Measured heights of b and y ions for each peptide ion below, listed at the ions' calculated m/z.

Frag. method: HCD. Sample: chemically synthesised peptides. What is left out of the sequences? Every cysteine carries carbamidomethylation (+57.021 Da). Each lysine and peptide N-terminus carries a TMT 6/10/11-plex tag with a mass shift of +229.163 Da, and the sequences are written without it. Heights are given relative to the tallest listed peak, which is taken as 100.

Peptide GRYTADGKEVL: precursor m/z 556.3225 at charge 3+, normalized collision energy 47
132.102 13 y1
222.150 29 b2^2
231.170 13 y2
287.192 11 b1
303.682 3 b3^2
354.206 7 b4^2
360.213 1 y3
389.724 7 b5^2
443.293 9 b2
447.238 100 b6^2
475.748 7 b7^2
606.356 2 b3
654.377 2 b8^2
707.404 2 b4
717.471 2 y4
774.492 15 y5
778.441 4 b5
889.519 4 y6
893.468 18 b6
950.489 20 b7
960.556 2 y7
1061.604 2 y8
1224.667 1 y9

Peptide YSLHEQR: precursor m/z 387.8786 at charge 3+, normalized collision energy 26
175.119 20 y1
285.143 58 y4^2
303.178 39 y2
341.685 13 y5^2
365.708 25 b4^2
430.229 8 b5^2
432.220 100 y3
480.266 34 b2
494.258 6 b6^2
569.279 43 y4
593.350 18 b3
682.363 6 y5

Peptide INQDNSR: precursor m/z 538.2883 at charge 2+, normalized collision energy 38
175.119 47 y1
343.254 26 b1
376.194 100 y3
457.297 21 b2
585.356 15 b3
700.383 68 b4
733.322 33 y6
814.426 17 b5
901.458 18 b6